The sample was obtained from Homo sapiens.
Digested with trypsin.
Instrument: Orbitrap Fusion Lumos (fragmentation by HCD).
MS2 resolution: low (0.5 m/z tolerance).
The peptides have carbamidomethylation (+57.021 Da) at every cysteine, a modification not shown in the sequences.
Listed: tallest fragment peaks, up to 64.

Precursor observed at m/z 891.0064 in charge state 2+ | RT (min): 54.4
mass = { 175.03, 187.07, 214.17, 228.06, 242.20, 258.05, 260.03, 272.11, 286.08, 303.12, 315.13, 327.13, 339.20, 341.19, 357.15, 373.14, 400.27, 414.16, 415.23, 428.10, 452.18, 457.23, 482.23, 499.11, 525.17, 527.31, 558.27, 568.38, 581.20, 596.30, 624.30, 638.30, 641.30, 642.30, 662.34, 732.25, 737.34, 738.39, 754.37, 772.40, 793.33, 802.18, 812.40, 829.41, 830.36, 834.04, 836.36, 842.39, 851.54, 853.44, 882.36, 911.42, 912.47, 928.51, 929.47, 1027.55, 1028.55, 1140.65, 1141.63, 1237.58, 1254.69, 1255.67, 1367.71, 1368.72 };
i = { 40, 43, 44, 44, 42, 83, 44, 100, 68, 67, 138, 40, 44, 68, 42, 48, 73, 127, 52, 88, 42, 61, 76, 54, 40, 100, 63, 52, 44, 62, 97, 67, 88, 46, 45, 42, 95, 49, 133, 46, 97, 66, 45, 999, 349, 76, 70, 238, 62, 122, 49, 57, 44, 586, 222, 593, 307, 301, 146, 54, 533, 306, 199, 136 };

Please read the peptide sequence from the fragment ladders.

Precursor m/z 891.0064, charge 2+, neutral mass 1779.998 Da.

The y series is read from the C-terminus and starts from water plus a proton (19.018):
y1 175.03: +156.01 = R
y2 272.11: +97.08 = P
y3 400.27: +128.16 = K/Q
y4 457.23: +56.96 = G
y6 732.25: +275.02 = a gap consistent with C(+57.02) + D, or F + K/Q, or K/Q + M(+15.99)
y7 829.41: +97.16 = P
y8 928.51: +99.10 = V
y9 1027.55: +99.04 = V
y10 1140.65: +113.10 = L/I
y11 1254.69: +114.04 = N
y12 1367.71: +113.02 = L/I
Mass difference, last y ion to MH+: 413.30 = an unresolved gap

b series from the N-terminal end, starting value H+ (1.007):
b(n) 286.08: +285.07 = a gap consistent with E + R, or V + W
b(n) 414.16: +128.08 = K/Q
b(n) 527.31: +113.15 = L/I
b(n) 641.30: +113.99 = N
b(n) 754.37: +113.07 = L/I
b(n) 853.44: +99.07 = V

Putting the steps together: (285.07 Da)(K/Q)LNLVVP(275.02 Da)G(K/Q)PR. This is not a full sequence. I and L are not distinguished.

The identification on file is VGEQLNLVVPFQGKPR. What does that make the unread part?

285.07 = VGE (calculated 285.132)
275.02 = FQ (calculated 275.127)
Whole peptide: calculated 1780.000 Da, measured 1779.998.

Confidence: almost certain, 99%
Fragment matches:
y1	175.03
a3	258.05
y2	272.11
b3	286.08
y3	400.27
b4	414.16
y4	457.23
b5	527.31
y5-NH3	568.38
b6-NH3	624.30
b6	641.30
b6 isotope	642.30
y6	732.25
b7-NH3	737.34
b7-NH3 isotope	738.39
b7	754.37
y7-NH3	812.40
y7	829.41
y7 isotope	830.36
b8-NH3	836.36
b8	853.44
y8-NH3	911.42
y8	928.51
y8 isotope	929.47
y9	1027.55
y9 isotope	1028.55
y10	1140.65
y10 isotope	1141.63
y11-NH3	1237.58
y11	1254.69
y11 isotope	1255.67
y12	1367.71
y12 isotope	1368.72